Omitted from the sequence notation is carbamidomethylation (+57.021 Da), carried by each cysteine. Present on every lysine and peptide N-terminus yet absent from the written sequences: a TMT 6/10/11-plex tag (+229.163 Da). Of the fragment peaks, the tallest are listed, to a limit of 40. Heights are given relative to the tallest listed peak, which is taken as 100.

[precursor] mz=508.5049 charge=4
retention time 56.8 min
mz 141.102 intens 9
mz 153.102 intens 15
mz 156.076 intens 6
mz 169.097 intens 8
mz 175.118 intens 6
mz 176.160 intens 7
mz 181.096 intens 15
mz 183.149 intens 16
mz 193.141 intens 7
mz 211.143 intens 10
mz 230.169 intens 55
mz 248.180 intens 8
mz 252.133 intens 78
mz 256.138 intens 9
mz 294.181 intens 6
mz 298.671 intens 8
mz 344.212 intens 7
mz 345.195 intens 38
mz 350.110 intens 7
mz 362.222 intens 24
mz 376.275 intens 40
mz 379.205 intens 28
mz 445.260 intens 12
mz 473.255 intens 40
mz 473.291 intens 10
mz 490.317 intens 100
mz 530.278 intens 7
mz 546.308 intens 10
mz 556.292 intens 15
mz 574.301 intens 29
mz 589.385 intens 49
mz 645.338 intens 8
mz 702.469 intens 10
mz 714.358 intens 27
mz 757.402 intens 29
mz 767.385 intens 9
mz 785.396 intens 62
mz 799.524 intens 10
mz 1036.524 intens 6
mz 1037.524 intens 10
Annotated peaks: 141.10 (int. AP-CO), 169.10 (int. AP), 183.15 (int. PL-CO), 211.14 (int. PL), 230.17 (whole tag), 345.20 (b1), 350.11 (int. PAT[Phospho]), 376.28 (y1), 445.26 (a2), 473.26 (b2), 473.29 (y2-NH3), 490.32 (y2), 546.31 (a3), 556.29 (b3-H2O), 574.30 (b3), 589.39 (y3), 645.34 (b4), 702.47 (y4), 714.36 (b5-H3PO4), 785.40 (b6-H3PO4), 799.52 (y5)
Sequences that fit:
  DQTAS[Phospho]APAT[Phospho]PLVNK, very high, 99%
PTMs: phosphorylation on S5 and phosphorylation on T9
Formula: C76[13C]8H143N19[15N]2O32P2
Precursor mass error: +0.6 ppm
Matched intensity: 66%
Bonds covered: 9 of 13
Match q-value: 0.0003

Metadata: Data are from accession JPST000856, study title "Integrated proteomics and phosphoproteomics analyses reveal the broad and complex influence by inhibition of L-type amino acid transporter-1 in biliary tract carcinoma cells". organism=Homo sapiens. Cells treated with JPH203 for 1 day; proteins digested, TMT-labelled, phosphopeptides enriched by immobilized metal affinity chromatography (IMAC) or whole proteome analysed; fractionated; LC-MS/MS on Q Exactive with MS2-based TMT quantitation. Conditions of this sample: strain: KKU-100; material: biliary tract cancer cells; extract: IMAC phosphopeptide enrichment. Cleaved with trypsin. Instrument | Q Exactive.